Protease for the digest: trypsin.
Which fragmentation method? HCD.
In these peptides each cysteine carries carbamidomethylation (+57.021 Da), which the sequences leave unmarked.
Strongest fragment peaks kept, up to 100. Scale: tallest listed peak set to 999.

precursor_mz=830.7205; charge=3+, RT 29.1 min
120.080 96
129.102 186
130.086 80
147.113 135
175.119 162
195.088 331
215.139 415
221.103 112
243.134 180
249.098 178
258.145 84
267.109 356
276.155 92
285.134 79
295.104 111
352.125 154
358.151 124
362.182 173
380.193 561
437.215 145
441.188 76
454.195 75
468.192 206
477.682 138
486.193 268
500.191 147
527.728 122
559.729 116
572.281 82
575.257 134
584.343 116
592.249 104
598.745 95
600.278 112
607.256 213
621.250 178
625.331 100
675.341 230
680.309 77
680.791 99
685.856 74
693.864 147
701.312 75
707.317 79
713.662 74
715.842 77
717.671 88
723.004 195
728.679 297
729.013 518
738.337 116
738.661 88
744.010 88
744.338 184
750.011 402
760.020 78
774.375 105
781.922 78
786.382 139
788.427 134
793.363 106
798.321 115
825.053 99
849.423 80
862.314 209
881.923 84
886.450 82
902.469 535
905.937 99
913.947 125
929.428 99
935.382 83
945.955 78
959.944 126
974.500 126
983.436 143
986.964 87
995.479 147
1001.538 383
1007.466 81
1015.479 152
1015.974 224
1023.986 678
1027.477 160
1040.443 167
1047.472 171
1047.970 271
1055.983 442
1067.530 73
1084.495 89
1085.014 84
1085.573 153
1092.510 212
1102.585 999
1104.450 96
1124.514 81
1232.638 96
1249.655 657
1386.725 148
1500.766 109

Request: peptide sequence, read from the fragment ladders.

The precursor has m/z 830.7205 and charge 3+, which gives a neutral mass of 2489.140 Da.

y fragments, read from the C-terminus, starting with one water and one proton (19.018):
y1 147.113: +128.095 = K
y2 276.155: +129.042 = E
y 675.341: +399.186 = a gap of unknown composition
y 788.427: +113.086 = L/I
y 902.469: +114.042 = N
y 1001.538: +99.069 = V
y 1102.585: +101.047 = T
y 1249.655: +147.070 = F
y 1386.725: +137.070 = H
y 1500.766: +114.041 = N
Remainder from the last y ion to MH+: 989.38 = a gap of unknown composition

The b ions, taken from the N-terminus, build up from a proton (1.007):
b2 243.134: +242.127 = a gap that may be E + L/I, or K + N (this step gives no order)
b3 380.193: +137.059 = H
b4 437.215: +57.022 = G
b5 600.278: +163.063 = Y
b 1104.450: +504.172 = a gap of unknown composition

Given the precursor mass, the b ion at 600.278 and the y ion at 1500.766 break bonds that are 390.11 apart: a gap of unknown composition

Sequence with mass gaps: (242.127 Da)HGY(390.11 Da)NHFTVNL(399.186 Da)EK. Mass does not tell L from I, so L stands for either.

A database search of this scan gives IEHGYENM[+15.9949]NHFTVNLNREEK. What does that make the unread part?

The gap of 242.127 is IE, calculated 242.127.
The gap of 390.11 is ENM[+15.9949], calculated 390.121.
The gap of 399.186 is NRE, calculated 399.187.
The whole peptide comes to 2489.139 Da, against 2489.140 measured.

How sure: 0.99
Labelled peaks:
147.113 y1
276.155 y2
675.341 y5
788.427 y6
902.469 y7
1001.538 y8
1102.585 y9
1249.655 y10
625.331 y10²⁺
1386.725 y11
693.864 y11²⁺
1500.766 y12
1027.477 y16²⁺
1055.983 y17²⁺
1124.514 y18²⁺
750.011 y18³⁺
243.134 b2
380.193 b3
437.215 b4
600.278 b5
1104.450 b9
621.250 b10²⁺
129.102 y1-H2O
130.086 y1-NH3
258.145 y2-H2O
1232.638 y10-NH3
995.479 y16-CH4SO²⁺
1023.986 y17-CH4SO²⁺
1047.472 y17-NH3²⁺
1092.510 y18-CH4SO²⁺
362.182 b3-H2O
1040.443 b9-CH4SO
215.139 a2
572.281 a5
825.053 prec-NH3³⁺
195.088 int(HG)
249.098 int(EH-H2O)
267.109 int(EH)
285.134 int(HF)
358.151 int(HGY)
120.080 immonium F
1047.970 y17-NH3²⁺+i